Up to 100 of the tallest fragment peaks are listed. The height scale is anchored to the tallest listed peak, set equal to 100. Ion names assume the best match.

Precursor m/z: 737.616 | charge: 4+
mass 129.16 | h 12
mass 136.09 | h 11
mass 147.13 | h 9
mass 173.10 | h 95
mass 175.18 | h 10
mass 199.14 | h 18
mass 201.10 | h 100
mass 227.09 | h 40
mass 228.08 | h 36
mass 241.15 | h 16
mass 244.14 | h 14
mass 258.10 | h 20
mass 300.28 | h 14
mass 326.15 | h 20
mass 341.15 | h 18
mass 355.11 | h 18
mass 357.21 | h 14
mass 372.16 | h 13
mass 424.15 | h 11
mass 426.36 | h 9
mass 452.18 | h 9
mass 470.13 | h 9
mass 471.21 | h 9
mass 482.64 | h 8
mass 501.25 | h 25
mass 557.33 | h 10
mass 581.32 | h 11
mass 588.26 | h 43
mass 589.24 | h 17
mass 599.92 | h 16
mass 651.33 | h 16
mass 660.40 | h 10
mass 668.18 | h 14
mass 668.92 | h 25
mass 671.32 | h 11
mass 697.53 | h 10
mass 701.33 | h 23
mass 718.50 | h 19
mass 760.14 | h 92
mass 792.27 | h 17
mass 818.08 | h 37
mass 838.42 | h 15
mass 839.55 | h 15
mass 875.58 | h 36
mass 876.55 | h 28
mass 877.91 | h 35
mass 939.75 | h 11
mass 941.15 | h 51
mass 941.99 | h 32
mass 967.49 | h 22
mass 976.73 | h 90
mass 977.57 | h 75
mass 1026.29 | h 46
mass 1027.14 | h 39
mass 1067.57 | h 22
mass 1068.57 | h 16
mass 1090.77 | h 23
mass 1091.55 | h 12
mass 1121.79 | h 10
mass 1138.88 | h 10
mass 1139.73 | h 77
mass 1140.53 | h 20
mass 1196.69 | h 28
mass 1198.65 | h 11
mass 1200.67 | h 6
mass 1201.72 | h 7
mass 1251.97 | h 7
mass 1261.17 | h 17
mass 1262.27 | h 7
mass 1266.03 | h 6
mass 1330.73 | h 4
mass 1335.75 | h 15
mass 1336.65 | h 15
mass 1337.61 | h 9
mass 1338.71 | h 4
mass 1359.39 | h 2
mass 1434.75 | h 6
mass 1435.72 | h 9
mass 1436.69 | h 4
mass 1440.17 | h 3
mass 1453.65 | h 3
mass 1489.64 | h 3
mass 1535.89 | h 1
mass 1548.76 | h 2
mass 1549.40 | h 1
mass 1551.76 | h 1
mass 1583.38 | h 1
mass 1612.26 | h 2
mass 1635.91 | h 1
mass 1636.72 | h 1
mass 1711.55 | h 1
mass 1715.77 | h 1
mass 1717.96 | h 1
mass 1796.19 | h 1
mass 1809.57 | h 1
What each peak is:
  175.18 y1 +R
  501.25 y4 +PTQ
  588.26 y5 +S
  701.33 y6 +I
  838.42 y7 +H
  1067.57 y9 +TQ
  1335.75 y11 +HM
  1434.75 y12 +V
  818.08 y14(2+) +SI
  976.73 y17(2+) +AMD
  651.33 y17(3+)
  1026.29 y18(2+) +V
  1090.77 y19(2+) +E
  1138.88 y20(2+) +P
  760.14 y20(3+)
  201.10 b2 +SL
  300.28 b3 +V
  557.33 b5 +QE
  671.32 b6 +N
  967.49 y17-H2O(2+)
  173.10 a2
  599.92 y10(2+) or b11(2+)
  875.58 y15(2+) or b16(2+)
  941.15 y16(2+) or b17(2+)
  1198.65 y10 or b11
  589.24 y5 iso1
  1068.57 y9 iso1
  1336.65 y11 iso1
Candidates:
1) SLVQENPEVAMDSIVHMTQHISPTQR: 99%
Calculated monoisotopic mass: 2946.4328 Da | Intensity explained: 49% | From protein: acetyl-CoA carboxylase (acaca.S, A0A1L8H7I7) | Position in protein: 2308-2333 | Species: Xenopus laevis | Order not fixed by the main ion series: S1-L2, Q4-E5, A10-D12, S13-I14, H16-M17, T18-Q19, P23-Q25

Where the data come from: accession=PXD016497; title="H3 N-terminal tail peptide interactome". This one is from Xenopus laevis. Sample details: material: egg extract; extract: biotinylated H3.3 N-terminal tail peptide pull-down, streptavidin beads. The proteins underwent trypsin digestion. Spectra were acquired by HCD fragmentation; the instrument was Orbitrap Fusion. Expect fragment mass errors of up to 0.5 m/z.